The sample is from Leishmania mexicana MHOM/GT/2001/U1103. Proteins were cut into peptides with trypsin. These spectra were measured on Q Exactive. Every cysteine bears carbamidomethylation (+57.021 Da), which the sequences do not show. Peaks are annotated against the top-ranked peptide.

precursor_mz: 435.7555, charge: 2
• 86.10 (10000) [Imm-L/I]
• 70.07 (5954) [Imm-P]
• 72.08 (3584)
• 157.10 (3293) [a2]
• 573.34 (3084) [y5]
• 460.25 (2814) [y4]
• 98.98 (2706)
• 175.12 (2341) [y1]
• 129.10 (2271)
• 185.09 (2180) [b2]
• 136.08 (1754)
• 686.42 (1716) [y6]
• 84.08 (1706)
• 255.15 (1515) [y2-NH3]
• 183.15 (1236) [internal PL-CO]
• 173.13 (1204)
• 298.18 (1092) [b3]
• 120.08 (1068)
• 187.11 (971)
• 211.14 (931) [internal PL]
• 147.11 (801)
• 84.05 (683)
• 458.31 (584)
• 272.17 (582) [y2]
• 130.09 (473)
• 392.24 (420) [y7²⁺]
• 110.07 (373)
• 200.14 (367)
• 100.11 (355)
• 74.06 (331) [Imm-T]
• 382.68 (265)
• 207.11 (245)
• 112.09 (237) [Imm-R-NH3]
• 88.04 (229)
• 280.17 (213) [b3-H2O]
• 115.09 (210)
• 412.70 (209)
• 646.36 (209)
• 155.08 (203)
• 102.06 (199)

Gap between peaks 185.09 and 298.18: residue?
The difference is 113.09, which corresponds to leucine or isoleucine (L/I), residue mass 113.08.

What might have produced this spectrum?
SPLLSTPR
Confidence: near certain

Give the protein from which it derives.
Acetyl-CoA carboxylase (LMXM_30_2970, E9B297), residues 1355 to 1362.